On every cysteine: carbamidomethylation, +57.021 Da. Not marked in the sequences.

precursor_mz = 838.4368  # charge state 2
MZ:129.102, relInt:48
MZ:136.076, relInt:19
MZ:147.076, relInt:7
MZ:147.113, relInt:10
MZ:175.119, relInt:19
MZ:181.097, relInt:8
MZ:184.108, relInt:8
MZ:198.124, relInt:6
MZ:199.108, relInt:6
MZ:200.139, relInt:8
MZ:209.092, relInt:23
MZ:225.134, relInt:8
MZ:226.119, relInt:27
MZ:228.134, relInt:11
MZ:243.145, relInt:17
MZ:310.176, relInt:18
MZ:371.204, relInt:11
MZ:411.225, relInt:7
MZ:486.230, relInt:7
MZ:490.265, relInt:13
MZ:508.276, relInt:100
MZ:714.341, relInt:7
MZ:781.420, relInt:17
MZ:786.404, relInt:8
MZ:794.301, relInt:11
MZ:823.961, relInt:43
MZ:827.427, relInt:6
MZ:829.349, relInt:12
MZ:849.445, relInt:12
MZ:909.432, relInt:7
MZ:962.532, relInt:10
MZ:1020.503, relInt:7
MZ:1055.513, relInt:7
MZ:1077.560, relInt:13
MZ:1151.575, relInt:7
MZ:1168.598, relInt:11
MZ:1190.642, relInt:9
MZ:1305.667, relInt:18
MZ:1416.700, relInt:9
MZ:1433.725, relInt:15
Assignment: NKQDLDINNIPTYK - 0.99
Modified residues: none
Monoisotopic mass: 1674.8577 Da
Mass error: +0.8 ppm
Matched intensity: 75%
Bonds covered: 12 of 13
From protein: Calbindin (CALB1, P04467)
Precursor neutral mass: 1674.859 Da
What each peak is:
MZ:129.102, relInt:48, assignment:y1-18
MZ:136.076, relInt:19, assignment:imm Y
MZ:147.076, relInt:7, assignment:?
MZ:147.113, relInt:10, assignment:y1
MZ:175.119, relInt:19, assignment:?
MZ:181.097, relInt:8, assignment:int(PT-18)
MZ:184.108, relInt:8, assignment:?
MZ:198.124, relInt:6, assignment:?
MZ:199.108, relInt:6, assignment:int(PT)
MZ:200.139, relInt:8, assignment:int(IN-28)
MZ:209.092, relInt:23, assignment:?
MZ:225.134, relInt:8, assignment:b2-18
MZ:226.119, relInt:27, assignment:b2-17
MZ:228.134, relInt:11, assignment:int(IN)
MZ:243.145, relInt:17, assignment:b2
MZ:310.176, relInt:18, assignment:y2
MZ:371.204, relInt:11, assignment:b3
MZ:411.225, relInt:7, assignment:y3
MZ:486.230, relInt:7, assignment:b4
MZ:490.265, relInt:13, assignment:y4-18
MZ:508.276, relInt:100, assignment:y4
MZ:714.341, relInt:7, assignment:b6
MZ:781.420, relInt:17, assignment:y13(2+)
MZ:786.404, relInt:8, assignment:?
MZ:794.301, relInt:11, assignment:?
MZ:823.961, relInt:43, assignment:?
MZ:827.427, relInt:6, assignment:b7
MZ:829.349, relInt:12, assignment:?
MZ:849.445, relInt:12, assignment:y7
MZ:909.432, relInt:7, assignment:?
MZ:962.532, relInt:10, assignment:y8
MZ:1020.503, relInt:7, assignment:?
MZ:1055.513, relInt:7, assignment:b9
MZ:1077.560, relInt:13, assignment:y9
MZ:1151.575, relInt:7, assignment:b10-17
MZ:1168.598, relInt:11, assignment:b10
MZ:1190.642, relInt:9, assignment:y10
MZ:1305.667, relInt:18, assignment:y11
MZ:1416.700, relInt:9, assignment:y12-17
MZ:1433.725, relInt:15, assignment:y12

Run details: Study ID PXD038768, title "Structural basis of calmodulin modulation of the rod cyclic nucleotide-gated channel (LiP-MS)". The biological source of the sample is Bos taurus. Conditions of this sample: material: rod outer segment membranes. Protein digestion was performed with trypsin. Instrument: Orbitrap Exploris 480; fragmentation: HCD.